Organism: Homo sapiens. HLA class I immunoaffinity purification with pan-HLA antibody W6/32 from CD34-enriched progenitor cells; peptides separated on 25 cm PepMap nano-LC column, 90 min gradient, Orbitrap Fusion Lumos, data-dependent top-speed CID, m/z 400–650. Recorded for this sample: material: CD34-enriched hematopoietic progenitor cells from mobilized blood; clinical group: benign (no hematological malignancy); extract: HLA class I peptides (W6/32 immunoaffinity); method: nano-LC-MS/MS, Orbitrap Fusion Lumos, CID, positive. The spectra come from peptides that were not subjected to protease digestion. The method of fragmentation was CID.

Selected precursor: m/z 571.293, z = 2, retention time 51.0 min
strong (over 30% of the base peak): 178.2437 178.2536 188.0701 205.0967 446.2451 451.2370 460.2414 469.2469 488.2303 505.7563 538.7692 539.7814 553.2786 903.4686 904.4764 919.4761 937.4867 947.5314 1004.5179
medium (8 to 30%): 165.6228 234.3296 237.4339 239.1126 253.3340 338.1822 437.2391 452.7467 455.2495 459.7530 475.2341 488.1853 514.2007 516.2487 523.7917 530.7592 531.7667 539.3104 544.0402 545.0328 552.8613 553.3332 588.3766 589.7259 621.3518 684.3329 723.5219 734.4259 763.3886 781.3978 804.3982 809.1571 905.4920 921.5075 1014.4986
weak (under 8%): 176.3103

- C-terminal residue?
  It is tryptophan (W).

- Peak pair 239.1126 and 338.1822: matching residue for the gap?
  The match is valine (V): gap 99.0696, residue mass 99.0684.

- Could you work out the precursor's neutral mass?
  By the relation M = (m/z − 1.00728) × 2, M is 1140.571 Da.

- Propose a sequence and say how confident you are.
  HTVKWEGVW - 99%

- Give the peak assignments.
  205.0967 [y1]; 239.1126 [b2]; 338.1822 [b3]; 460.2414 [b8-18(2+)]; 469.2469 [b8(2+)]; 763.3886 [b6-18]; 781.3978 [b6]; 804.3982 [y6]; 903.4686 [y7]; 919.4761 [b8-18]; 937.4867 [b8]; 1004.5179 [y8]